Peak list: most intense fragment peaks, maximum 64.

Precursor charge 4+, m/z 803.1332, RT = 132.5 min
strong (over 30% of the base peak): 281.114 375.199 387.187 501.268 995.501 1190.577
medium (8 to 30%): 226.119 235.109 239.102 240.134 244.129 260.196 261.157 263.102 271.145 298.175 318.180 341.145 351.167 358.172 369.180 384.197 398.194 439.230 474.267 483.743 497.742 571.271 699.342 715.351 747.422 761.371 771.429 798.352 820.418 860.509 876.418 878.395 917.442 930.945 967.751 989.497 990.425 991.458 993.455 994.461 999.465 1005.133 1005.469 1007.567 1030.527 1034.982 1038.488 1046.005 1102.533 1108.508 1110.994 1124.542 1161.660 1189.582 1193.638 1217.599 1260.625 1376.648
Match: PVISTHC[Carbamidomethyl]AQFANEEIDHGDVLEC[Carbamidomethyl]LVNNK
Chance of being right: 0.90
Alternative assignments: none in contention
Mods: carbamidomethylation on C7 and carbamidomethylation on C23
Backbone bonds with an ion: 13 of 27
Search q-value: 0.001
Protein: Golgi apparatus protein 1 homolog (F14E5.2, Q19459)
Position in protein: 645-672
Order taken from the database: P1-V2, I3-H6, A8-Q9, N12-D16, G18-V20, E22-L24, N27-K28
Assigned peaks: y2-17 = 244.129, y2 = 261.157, b6^2+ = 318.180, y3-17 = 358.172, y3 = 375.199, b7^2+ = 398.194, int ISTH = 439.230, y4 = 474.267, b9^2+ = 497.742, b10^2+ = 571.271, y12^2+ = 699.342, y7 = 876.418, y8 = 989.497, b9 = 994.461, y17^2+ = 999.465, y26^3+ = 1005.133, y26^3+ iso1 = 1005.469, y18^2+ = 1034.982, y19^2+ = 1108.508, b20^2+ = 1110.994, b10-17 = 1124.542, y11 = 1260.625

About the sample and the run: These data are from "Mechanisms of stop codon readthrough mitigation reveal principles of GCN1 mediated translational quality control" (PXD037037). The study's record names Caenorhabditis elegans and Homo sapiens. Peptides were generated by digestion with trypsin. Fragmentation: HCD; instrument: Q Exactive HF.